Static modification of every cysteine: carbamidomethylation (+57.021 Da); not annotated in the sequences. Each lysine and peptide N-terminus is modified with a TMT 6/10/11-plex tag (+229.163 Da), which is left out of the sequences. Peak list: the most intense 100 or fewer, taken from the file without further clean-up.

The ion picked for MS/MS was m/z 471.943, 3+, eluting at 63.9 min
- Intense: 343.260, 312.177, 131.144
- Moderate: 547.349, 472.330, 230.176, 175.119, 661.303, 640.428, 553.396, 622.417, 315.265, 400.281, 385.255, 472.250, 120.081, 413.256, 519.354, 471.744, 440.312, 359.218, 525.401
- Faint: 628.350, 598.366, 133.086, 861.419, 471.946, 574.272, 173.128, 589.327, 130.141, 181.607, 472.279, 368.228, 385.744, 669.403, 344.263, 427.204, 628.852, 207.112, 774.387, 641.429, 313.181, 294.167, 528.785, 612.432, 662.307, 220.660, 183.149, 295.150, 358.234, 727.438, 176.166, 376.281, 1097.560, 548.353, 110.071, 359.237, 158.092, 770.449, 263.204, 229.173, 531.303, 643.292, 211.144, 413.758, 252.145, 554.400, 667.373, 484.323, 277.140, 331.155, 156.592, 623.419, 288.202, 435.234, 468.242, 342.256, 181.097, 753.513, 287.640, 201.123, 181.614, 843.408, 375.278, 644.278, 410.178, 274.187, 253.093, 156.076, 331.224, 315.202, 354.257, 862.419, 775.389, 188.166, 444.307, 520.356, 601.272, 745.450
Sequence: LPISLSFDHR (very high)
Mods: only the fixed ones
Chemical formula: C62[13C]4H105N16[15N]O17
Theoretical neutral mass: 1412.7979 Da
Intensity explained: 40%
Species: Escherichia coli
Measured neutral mass: 1412.807 Da
Marked peaks:
y2 312.177
reporter ion 131.144
y1 175.119
y5 661.303
b4 640.428
b4-H2O 622.417
imm F 120.081
y7 861.419
y4 574.272
int IS-CO 173.128
reporter ion 130.141
y3 427.204
y6 774.387
b4 isotope 641.429
y2 isotope 313.181
y2-H2O 294.167
y5 isotope 662.307
int PI-CO 183.149
y2-NH3 295.150
imm H 110.071
y1-NH3 158.092
y5-H2O 643.292
int PI 211.144
y5^2 331.155
y2^2 156.592
b4-H2O isotope 623.419
b5 753.513
y4^2 287.640
int IS 201.123
y7-H2O 843.408
y5-NH3 644.278
y3-NH3 410.178
int DH 253.093
y7 isotope 862.419
y6 isotope 775.389

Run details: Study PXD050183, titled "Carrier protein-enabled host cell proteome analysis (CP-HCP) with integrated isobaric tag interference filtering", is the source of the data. organism=Escherichia coli. Sample conditions: strain: DH5-alpha; material: cell lysate digest; medium: LB broth. Protease: trypsin. The mass spectrometer used was Orbitrap Fusion, with HCD as the fragmentation method.